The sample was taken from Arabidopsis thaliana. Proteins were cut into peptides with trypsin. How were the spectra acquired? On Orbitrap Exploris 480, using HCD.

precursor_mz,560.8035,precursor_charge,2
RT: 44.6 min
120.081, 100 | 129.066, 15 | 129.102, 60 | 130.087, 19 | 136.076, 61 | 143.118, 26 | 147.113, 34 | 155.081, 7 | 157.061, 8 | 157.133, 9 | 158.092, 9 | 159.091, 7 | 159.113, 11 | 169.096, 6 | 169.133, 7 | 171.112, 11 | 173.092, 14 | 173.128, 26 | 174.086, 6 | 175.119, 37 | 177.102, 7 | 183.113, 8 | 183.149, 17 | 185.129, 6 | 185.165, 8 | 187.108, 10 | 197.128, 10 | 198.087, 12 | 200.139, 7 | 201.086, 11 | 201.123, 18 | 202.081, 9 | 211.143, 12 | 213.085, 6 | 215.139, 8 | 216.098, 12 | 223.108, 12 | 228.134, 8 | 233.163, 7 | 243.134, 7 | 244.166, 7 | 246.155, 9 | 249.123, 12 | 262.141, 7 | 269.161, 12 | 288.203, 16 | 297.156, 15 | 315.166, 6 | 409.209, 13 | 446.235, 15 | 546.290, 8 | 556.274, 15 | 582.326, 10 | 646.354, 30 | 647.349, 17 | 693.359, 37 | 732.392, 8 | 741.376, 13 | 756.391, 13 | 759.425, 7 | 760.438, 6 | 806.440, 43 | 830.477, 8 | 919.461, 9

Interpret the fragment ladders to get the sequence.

The precursor at m/z 560.8035 with charge 2+ has a neutral mass of 1119.592 Da.

y series (read from the C-terminus; start 19.018, water plus a proton):
y1 175.119: +156.101 = R
y2 288.203: +113.084 = L/I
y4 546.290: +258.087 = a mass that would fit E + E
y5 693.359: +147.069 = F
y6 806.440: +113.081 = L/I
Final y -> MH+: 314.16 = a gap, perhaps K + W

From the N-terminus, the b series, with one proton (1.007) as its origin:
b 129.066: +128.059 = a gap, perhaps Q, or A + G
b 216.098: +87.032 = S
b 315.166: +99.068 = V

Sequence with mass gaps: <gap 128.059>SVLF<gap 258.087>LR. L stands for leucine or isoleucine, which have the same mass.

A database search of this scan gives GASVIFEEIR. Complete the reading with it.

128.059 Da is GA, whose residues add up to 128.059.
258.087 Da is EE, whose residues add up to 258.085.
The peptide's calculated mass is 1119.592 Da.

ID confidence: 0.99
Peak identities: 175.12 is y1; 288.20 is y2; 546.29 is y4; 693.36 is y5; 806.44 is y6; 129.07 is b2; 216.10 is b3; 315.17 is b4; 158.09 is y1-NH3; 198.09 is b3-H2O; 297.16 is b4-H2O; 120.08 is immonium F
Probably mixed in: NSYSIFFDK [z=2] - 147.11 is y1; 202.08 is b2; 262.14 is y2; 409.21 is y3; 556.27 is y4; 756.39 is y6; 919.46 is y7